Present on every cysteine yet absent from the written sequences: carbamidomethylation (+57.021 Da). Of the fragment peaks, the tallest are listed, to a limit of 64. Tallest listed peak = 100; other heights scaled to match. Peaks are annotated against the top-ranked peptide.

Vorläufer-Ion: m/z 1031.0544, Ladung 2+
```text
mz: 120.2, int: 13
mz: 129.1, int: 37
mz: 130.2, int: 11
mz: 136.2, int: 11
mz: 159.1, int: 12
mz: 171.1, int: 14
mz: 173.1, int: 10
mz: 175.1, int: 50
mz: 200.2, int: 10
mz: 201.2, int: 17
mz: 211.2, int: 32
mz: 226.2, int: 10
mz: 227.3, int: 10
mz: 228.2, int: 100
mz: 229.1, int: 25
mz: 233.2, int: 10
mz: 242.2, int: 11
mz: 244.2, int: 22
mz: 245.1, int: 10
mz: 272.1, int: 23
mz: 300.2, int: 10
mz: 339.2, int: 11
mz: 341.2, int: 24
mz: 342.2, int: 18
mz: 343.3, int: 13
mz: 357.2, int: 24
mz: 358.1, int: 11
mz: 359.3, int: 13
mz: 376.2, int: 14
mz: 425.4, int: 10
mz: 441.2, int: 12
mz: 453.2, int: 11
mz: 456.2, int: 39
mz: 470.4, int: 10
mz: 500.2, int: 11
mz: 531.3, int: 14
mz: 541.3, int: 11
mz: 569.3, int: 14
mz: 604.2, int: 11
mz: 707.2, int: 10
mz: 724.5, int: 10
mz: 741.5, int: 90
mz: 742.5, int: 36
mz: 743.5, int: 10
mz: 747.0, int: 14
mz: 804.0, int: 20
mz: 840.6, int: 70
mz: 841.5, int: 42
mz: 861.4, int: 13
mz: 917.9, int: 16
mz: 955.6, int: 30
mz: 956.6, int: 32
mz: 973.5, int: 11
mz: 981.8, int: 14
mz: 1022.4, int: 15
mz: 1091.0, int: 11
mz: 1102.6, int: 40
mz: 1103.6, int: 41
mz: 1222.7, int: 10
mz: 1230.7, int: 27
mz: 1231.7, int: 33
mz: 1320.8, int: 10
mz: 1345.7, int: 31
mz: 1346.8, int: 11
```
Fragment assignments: 175.1: y1+ +R; 531.3: y4+ +NLE; 741.5: y6+ +PI; 840.6: y7+ +V; 955.6: y8+ +D; 1102.6: y9+ +F; 1230.7: y10+ +K; 1345.7: y11+ +D; 747.0: y12++ +F; 981.8: y16++; 228.2: b2+ +VQ; 341.2: b3+ +L; 456.2: b4+ +D; 569.3: b5+ +L; 1320.8: b11+; 211.2: b2-NH3+; 200.2: a2+; 541.3: a5+; 1022.4: p-H2O++; 120.2: immonium F; 742.5: y6+ isotope; 841.5: y7+ isotope; 1346.8: y11+ isotope
Proposed peptide: VQLDLFDKFDVPINLER
Match probability: 0.99
Could also be: none found
Modified residues: none
Theoretical neutral mass: 2060.0942 Da
Mass error: +0.0 ppm
Matched intensity: 54%
Bonds covered: 13 of 16
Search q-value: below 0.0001
Taxon: Mycolicibacterium smegmatis
Stretches of unproven order: P12-I13, N14-E16

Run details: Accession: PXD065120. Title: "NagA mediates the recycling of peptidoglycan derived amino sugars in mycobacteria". Origin (species): Mycolicibacterium smegmatis. Recorded for this sample: material: whole cells; medium: Middlebrook 7H9; time: mid-exponential phase (OD600 0.8); genotype: wild type. The peptides result from digestion with trypsin. The instrument was Orbitrap Fusion. Fragment masses are of low resolution, good to about 0.5 m/z.